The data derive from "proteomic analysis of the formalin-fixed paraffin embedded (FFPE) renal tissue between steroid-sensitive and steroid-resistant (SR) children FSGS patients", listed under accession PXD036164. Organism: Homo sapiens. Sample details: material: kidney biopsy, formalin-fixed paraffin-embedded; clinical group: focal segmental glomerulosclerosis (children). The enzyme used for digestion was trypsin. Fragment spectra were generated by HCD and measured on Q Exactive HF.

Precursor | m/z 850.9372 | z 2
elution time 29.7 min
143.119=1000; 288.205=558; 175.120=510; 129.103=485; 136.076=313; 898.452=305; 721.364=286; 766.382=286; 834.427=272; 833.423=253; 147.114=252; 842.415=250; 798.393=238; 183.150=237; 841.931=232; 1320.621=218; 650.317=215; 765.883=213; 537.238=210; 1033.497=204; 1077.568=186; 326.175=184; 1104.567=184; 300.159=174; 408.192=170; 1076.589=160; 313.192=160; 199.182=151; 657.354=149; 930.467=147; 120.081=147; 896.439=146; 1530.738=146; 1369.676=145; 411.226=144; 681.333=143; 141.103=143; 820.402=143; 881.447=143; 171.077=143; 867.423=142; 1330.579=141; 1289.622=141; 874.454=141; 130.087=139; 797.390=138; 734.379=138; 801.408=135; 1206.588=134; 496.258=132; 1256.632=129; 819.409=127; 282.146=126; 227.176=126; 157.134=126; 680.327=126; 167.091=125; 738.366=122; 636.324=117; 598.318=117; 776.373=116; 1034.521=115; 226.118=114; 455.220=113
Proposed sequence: [Carbamidomethyl]-LPIDENQLALEM[Oxidation]NK
Certainty: 0.90
Modified residues: carbamidomethylation on the N-terminus and oxidation on M12
Chemical formula: C72H121N19O26S
Theoretical neutral mass: 1699.8451 Da
Error: +8.7 ppm
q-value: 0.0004
From protein: Neprilysin (MME, P08473)
Location: 262-275
Protein's organism: Homo sapiens
Precursor neutral mass: 1699.860 Da
Order not shown by the fragments: P2-I3, D4-Q7, M12-N13
Ions assigned: 147.114 y1; 408.192 y3; 537.238 y4; 650.317 y5; 721.364 y6; 834.427 y7; 1320.621 y11; 1530.738 y13; 765.883 y13^2; 867.423 b7; 129.103 y1-H2O; 130.087 y1-NH3; 1034.521 b9-NH3; 143.119 a1; 841.931 prec-H2O^2; 842.415 prec-NH3^2; 326.175 int PID; 766.382 y13^2+i